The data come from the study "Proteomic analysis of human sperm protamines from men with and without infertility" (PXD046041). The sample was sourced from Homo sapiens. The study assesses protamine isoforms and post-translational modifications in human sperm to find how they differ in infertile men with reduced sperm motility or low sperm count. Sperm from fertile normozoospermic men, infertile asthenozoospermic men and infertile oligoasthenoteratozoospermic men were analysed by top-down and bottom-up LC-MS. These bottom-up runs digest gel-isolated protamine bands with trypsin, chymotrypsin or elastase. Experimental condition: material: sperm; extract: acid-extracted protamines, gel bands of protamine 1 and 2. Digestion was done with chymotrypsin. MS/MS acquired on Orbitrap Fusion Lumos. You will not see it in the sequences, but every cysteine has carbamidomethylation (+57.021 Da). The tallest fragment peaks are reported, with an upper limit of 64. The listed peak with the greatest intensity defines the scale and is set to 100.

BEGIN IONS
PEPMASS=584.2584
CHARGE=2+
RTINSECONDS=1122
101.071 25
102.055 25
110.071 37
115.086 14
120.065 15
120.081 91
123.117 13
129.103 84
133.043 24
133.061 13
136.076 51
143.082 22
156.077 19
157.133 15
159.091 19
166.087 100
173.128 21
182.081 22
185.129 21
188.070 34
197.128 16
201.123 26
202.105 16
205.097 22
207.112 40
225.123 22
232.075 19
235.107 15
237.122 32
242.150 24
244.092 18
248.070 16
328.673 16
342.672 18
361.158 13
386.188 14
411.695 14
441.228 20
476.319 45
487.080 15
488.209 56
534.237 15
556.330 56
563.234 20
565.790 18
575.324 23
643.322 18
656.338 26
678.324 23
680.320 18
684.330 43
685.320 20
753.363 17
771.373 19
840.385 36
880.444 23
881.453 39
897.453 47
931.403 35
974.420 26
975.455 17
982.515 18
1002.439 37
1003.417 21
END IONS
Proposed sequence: SREDPVSCAF
Estimated confidence: near certain
Modifications: only the fixed ones; Molecular formula: C48H74N14O18S; Bond coverage: 5 of 9; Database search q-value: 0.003; Protein's organism: Homo sapiens; Measured neutral mass: 1166.502 Da; Specificity: one end was not made by the enzyme; Order not fixed by the main ion series: S1-D4, P5-V6
Assignments:
166.087 y1
237.122 y2
680.320 y6
488.209 b4
684.330 b6
342.672 b6^2
771.373 b7
386.188 b7^2
931.403 b8
1002.439 b9
753.363 b7-H2O
656.338 a6
102.055 E immonium
120.081 F immonium
133.043 C(cam) immonium